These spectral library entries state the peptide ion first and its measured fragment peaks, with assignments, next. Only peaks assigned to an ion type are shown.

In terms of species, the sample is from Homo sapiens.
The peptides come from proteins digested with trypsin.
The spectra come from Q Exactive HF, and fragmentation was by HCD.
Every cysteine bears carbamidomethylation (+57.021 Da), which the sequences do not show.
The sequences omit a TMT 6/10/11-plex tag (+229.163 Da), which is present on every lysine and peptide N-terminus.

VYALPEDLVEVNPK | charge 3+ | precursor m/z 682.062
199.108 5 PE-28 internal
201.123 13 DL-28 internal
227.103 9 PE internal
229.118 16 DL internal
230.170 38 cleaved tag
237.168 5 y2^2+
301.244 5 a1
329.238 13 b1
342.129 66 PED internal
376.276 54 y1
455.213 6 LPED internal
473.328 74 y2
492.302 17 b2
535.344 6 a3
563.339 62 b3
570.344 5 y3-17
587.371 14 y3
648.428 9 a4
676.423 100 b4
686.440 7 y4
815.482 7 y5
1017.545 55 b7
1130.628 7 b8
Probability correct: 0.99

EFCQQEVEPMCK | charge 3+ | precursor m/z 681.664
133.043 20 Imm-C(cam)
230.170 79 cleaved tag
240.098 29 QE-18 internal
258.108 12 QE internal
331.217 27 a1
359.212 42 b1
376.275 52 y1
382.704 12 y4^2+
478.286 13 a2
506.281 68 b2
536.306 78 y2
638.317 25 a3
666.312 74 b3
667.347 38 y3
764.399 100 y4
766.374 15 a4
794.370 43 b4
875.430 12 y5-18
893.441 14 y5
894.435 14 a5
922.428 33 b5
1023.477 12 a6
1051.471 35 b6
Probability correct: 0.99